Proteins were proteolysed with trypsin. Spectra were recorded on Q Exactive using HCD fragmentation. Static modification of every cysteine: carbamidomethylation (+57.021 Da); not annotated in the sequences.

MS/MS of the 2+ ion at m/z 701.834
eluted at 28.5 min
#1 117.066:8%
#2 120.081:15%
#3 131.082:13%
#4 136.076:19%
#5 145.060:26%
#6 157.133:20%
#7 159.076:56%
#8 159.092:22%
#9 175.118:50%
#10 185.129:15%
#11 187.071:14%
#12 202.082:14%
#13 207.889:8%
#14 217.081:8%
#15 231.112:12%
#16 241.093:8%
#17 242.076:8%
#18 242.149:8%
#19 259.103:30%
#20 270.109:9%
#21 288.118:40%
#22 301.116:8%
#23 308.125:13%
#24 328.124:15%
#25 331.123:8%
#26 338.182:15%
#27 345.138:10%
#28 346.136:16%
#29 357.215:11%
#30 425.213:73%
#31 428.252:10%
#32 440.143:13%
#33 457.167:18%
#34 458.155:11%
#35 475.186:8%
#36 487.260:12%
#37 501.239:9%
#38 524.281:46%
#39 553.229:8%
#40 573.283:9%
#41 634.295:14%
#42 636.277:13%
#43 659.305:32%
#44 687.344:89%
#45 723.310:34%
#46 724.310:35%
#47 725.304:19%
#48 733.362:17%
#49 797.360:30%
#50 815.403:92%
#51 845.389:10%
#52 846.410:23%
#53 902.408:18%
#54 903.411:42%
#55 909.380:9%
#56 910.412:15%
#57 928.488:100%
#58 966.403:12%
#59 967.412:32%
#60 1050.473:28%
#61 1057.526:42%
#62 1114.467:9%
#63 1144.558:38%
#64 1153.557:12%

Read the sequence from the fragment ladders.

The precursor at m/z 701.834, charge 2+, has a neutral mass of 1401.653 Da.

The y ladder begins at 19.018 (water plus a proton) and is read from the C-terminus:
y1 175.118: +156.100 = R
y2 338.182: +163.064 = Y
y3 425.213: +87.031 = S
y4 524.281: +99.068 = V
y5 687.344: +163.063 = Y
y6 815.403: +128.059 = Q
y7 928.488: +113.085 = L/I
y8 1057.526: +129.038 = E
y9 1144.558: +87.032 = S
MH+ minus the last y ion: 258.10 = a gap consistent with E + E

b series, read from the N-terminus, starting from a proton (1.007):
b2 145.060: +144.053 = possibly G + S (order not shown)
b3 259.103: +114.043 = N
b4 346.136: +87.033 = S

Putting the steps together: <144.053>NSELQYVSYR. This is not a full sequence. L = Leu or Ile.

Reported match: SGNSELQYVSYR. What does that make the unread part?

- SG: calculated 144.053, observed 144.053
Calculated mass 1401.652 Da; observed 1401.653 Da.

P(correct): 99%
Peak labels: 117.066 -> a(2); 136.076 -> Y immonium; 145.060 -> b(2); 175.118 -> y(1); 202.082 -> internal NS; 217.081 -> internal SE; 241.093 -> b(3)-H2O; 242.076 -> b(3)-NH3; 242.149 -> internal LQ; 259.103 -> b(3); 328.124 -> b(4)-H2O; 331.123 -> internal NSE; 338.182 -> y(2); 346.136 -> b(4); 425.213 -> y(3); 457.167 -> b(5)-H2O; 458.155 -> b(5)-NH3; 524.281 -> y(4); 687.344 -> y(5); 815.403 -> y(6); 928.488 -> y(7); 1057.526 -> y(8); 1144.558 -> y(9)